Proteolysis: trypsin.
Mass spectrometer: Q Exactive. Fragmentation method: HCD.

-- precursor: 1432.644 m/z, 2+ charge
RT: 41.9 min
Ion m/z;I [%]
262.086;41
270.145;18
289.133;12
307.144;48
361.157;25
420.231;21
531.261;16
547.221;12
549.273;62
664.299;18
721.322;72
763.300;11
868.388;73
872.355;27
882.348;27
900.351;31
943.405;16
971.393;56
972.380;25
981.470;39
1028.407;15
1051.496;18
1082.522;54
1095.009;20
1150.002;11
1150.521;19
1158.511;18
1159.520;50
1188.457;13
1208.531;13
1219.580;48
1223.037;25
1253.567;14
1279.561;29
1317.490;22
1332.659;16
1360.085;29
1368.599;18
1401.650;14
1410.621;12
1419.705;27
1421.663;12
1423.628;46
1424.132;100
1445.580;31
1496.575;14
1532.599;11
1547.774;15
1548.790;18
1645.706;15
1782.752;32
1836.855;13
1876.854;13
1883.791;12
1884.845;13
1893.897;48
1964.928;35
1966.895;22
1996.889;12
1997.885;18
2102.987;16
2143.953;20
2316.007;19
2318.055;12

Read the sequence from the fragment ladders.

The neutral mass of the precursor (m/z 1432.644, 2+) is 2863.273 Da.

The y-ion series, read from the C-terminus, with a start of 19.018 (water plus a proton):
y2 307.144: +288.126 = a gap that could be C(+57.02) + K
y3 420.231: +113.087 = L/I
y4 549.273: +129.042 = E
y5 664.299: +115.026 = D
y6 721.322: +57.023 = G
y7 868.388: +147.066 = F
y8 981.470: +113.082 = L/I
y9 1082.522: +101.052 = T
y10 1219.580: +137.058 = H
y11 1332.659: +113.079 = L/I
y12 1419.705: +87.046 = S
y(n) 1836.855: +417.150 = a gap that this step does not resolve
y(n) 1964.928: +128.073 = a gap that could be Q, or A + G
y(n) 2318.055: +353.127 = a gap that this step does not resolve
Intact peptide (MH+) less the final y ion: 546.23 = a gap that this step does not resolve

Take a proton (1.007) as the start and read the b series from the N-terminus:
b2 262.086: +261.079 = a gap that could be C(+57.02) + T, or M(+15.99) + N
b3 361.157: +99.071 = V
b(n) 547.221: +186.064 = a gap that could be W, or A + D, or E + G
b(n) 763.300: +216.079 = a gap that could be D + T, or E + S
b(n) 900.351: +137.051 = H
b(n) 971.393: +71.042 = A
b(n) 1028.407: +57.014 = G
b(n) 1188.457: +160.050 = C(+57.02)
b(n) 1317.490: +129.033 = E
b(n) 1445.580: +128.090 = K
b(n) 1532.599: +87.019 = S
b(n) 1782.752: +250.153 = a gap that could be H + L/I
b(n) 1883.791: +101.039 = T
b(n) 1996.889: +113.098 = L/I
b(n) 2143.953: +147.064 = F
b(n) 2316.007: +172.054 = a gap that could be D + G

Putting the steps together: [261.079 Da]V[186.064 Da][216.079 Da]HAGC[+57.0215]EKSLHTLFGDEL[288.126 Da]. This is not a full sequence. L is written for L/I.

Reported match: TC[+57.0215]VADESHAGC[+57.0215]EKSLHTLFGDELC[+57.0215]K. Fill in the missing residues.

Gap 261.079 -> TC[+57.0215] (261.078)
Gap 186.064 -> AD (186.064)
Gap 216.079 -> ES (216.075)
Gap 288.126 -> C[+57.0215]K (288.126)
Its calculated mass is 2863.258 Da, and the precursor gives 2863.273.

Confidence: confident
Explained peaks: b2 = 262.086; y2-H2O = 289.133; y2 = 307.144; b3 = 361.157; y3 = 420.231; y4-H2O = 531.261; b5 = 547.221; y4 = 549.273; y5 = 664.299; y6 = 721.322; b7 = 763.300; y7 = 868.388; a8 = 872.355; b8-H2O = 882.348; b8 = 900.351; b9 = 971.393; y8 = 981.470; b10 = 1028.407; y18^2 = 1051.496; y9 = 1082.522; y19^2 = 1095.009; b21-NH3^2 = 1150.002; y20-H2O^2 = 1150.521; b21^2 = 1158.511; y20^2 = 1159.520; b11 = 1188.457; y21-NH3^2 = 1208.531; y10 = 1219.580; b22^2 = 1223.037; b23^2 = 1279.561; b12 = 1317.490; y11 = 1332.659; y12 = 1419.705; precursor-H2O^2 = 1423.628; precursor-NH3^2 = 1424.132; b13 = 1445.580; b14 = 1532.599; y13 = 1547.774; y13 M+1 = 1548.790; b15 = 1645.706; b16 = 1782.752; y15 = 1836.855; y16-NH3 = 1876.854; b17 = 1883.791; y16 = 1893.897; y17 = 1964.928; b18 = 1996.889; b18 M+1 = 1997.885; b19 = 2143.953; b21 = 2316.007; y20 = 2318.055